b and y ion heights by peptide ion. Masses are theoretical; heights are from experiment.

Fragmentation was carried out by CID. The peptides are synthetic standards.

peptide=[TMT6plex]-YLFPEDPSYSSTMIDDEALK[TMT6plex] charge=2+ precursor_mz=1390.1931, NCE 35
> 393.234   4 (b1)
> 489.360   3 (y2)
> 506.318   20 (b2)
> 560.397   5 (y3)
> 653.386   35 (b3)
> 689.440   15 (y4)
> 804.466   15 (y5)
> 879.481   9 (b5)
> 919.493   8 (y6)
> 994.508   100 (b6)
> 1032.578   5 (y7)
> 1064.004   3 (y17(2+))
> 1137.538   2 (y18(2+))
> 1163.618   4 (y8)
> 1178.593   2 (b8)
> 1264.666   3 (y9)
> 1341.656   5 (b9)
> 1351.698   4 (y10)
> 1428.688   1 (b10)
> 1438.730   10 (y11)
> 1601.793   2 (y12)
> 1688.825   2 (y13)
> 1747.809   2 (b13)
> 1785.878   89 (y14)
> 1860.893   2 (b14)
> 1900.905   5 (y15)
> 1975.920   5 (b15)

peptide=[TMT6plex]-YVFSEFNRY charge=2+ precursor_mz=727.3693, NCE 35
> 338.182   3 (y2)
> 364.672   2 (y5(2+))
> 393.234   62 (b1)
> 452.225   4 (y3)
> 492.302   56 (b2)
> 531.256   27 (y8(2+))
> 599.294   76 (y4)
> 636.832   66 (b8(2+))
> 639.370   48 (b3)
> 815.368   31 (y6)
> 855.445   100 (b5)
> 962.437   70 (y7)
> 1002.513   32 (b6)
> 1061.505   72 (y8)
> 1116.556   23 (b7)

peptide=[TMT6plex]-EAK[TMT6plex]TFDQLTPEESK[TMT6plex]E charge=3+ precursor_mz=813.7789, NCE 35
> 359.213   3 (b1)
> 394.258   2 (b3(2+))
> 430.250   1 (b2)
> 444.781   3 (b4(2+))
> 474.248   6 (y6(2+))
> 505.318   3 (y2)
> 518.316   6 (b5(2+))
> 524.772   2 (y7(2+))
> 575.829   100 (b6(2+))
> 581.314   2 (y8(2+))
> 592.350   11 (y3)
> 639.858   48 (b7(2+))
> 696.400   36 (b8(2+))
> 721.393   11 (y4)
> 746.924   51 (b9(2+))
> 787.508   1 (b3)
> 795.451   1 (b10(2+))
> 850.436   6 (y5)
> 859.972   4 (b11(2+))
> 924.493   7 (b12(2+))
> 947.488   86 (y6)
> 968.009   1 (b13(2+))
> 1005.543   3 (y13(2+))
> 1041.062   6 (y14(2+))
> 1048.536   21 (y7)
> 1150.651   5 (b6)
> 1161.620   5 (y8)
> 1278.709   2 (b7)
> 1289.679   15 (y9)
> 1391.793   3 (b8)
> 1404.706   1 (y10)
> 1492.841   4 (b9)

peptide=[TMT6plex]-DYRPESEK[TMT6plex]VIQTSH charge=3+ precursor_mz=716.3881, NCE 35
> 243.109   5 (y2)
> 344.156   10 (y3)
> 345.197   29 (b1)
> 445.732   2 (b5(2+))
> 472.215   5 (y4)
> 508.260   2 (b2)
> 521.316   5 (y7(2+))
> 553.769   10 (b7(2+))
> 585.299   7 (y5)
> 585.838   7 (y8(2+))
> 629.354   7 (y9(2+))
> 664.362   17 (b3)
> 684.367   37 (y6)
> 693.875   27 (y10(2+))
> 732.398   7 (b8(2+))
> 742.401   5 (y11(2+))
> 781.933   12 (b9(2+))
> 838.475   27 (b10(2+))
> 890.457   7 (b5)
> 902.504   100 (b11(2+))
> 953.028   12 (b12(2+))
> 977.489   2 (b6)
> 996.544   59 (b13(2+))
> 1041.625   5 (y7)
> 1257.700   7 (y9)